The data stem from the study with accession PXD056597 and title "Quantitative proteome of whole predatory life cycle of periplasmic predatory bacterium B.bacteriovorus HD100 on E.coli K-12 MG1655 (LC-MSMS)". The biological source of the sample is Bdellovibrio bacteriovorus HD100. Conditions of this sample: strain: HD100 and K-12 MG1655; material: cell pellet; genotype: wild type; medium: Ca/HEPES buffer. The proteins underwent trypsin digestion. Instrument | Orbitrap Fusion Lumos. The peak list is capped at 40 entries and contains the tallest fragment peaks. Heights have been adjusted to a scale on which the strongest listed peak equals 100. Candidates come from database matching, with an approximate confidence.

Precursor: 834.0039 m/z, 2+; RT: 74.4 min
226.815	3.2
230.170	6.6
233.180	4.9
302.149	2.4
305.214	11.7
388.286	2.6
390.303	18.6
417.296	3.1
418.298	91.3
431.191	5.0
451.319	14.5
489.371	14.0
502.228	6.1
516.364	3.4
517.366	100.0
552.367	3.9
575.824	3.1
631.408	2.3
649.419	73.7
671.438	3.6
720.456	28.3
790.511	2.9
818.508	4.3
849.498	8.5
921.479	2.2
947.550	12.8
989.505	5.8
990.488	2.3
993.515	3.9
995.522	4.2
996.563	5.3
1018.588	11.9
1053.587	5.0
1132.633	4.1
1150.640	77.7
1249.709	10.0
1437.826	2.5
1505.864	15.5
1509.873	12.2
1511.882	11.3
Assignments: y1 +K(tmtpro) = 451.319 | y2 +T = 552.367 | y3 +P = 649.419 | y4 +A = 720.456 | y5 +E = 849.498 | y6 +F = 996.563 | y7 +G = 1053.587 | y8 +P = 1150.640 | y8 2+ = 575.824 | y9 +V = 1249.709 | b1 +(tmtpro)-L = 418.298 | b2 +V = 517.366 | b4 +PG = 671.438 | b5 +F = 818.508 | b6 +E = 947.550 | b7 +A = 1018.588 | y3-H2O = 631.408 | y8-H2O = 1132.633 | a1 = 390.303 | a2 = 489.371 | a5 = 790.511 | int(PGF) = 302.149 | int(PGFE) = 431.191 | int(PGFEA) = 502.228 | tag ion = 305.214
First choice: (tmtpro)-LVPGFEAPTK(tmtpro)
Reliability: 0.99
Next best: n/a
Molecular formula: C66[13C]14H129N13[15N]4O20
Precursor error: -1.1 ppm
Bond coverage: 9 of 9
Measured neutral mass: 1665.993 Da
Order not fixed by the main ion series: none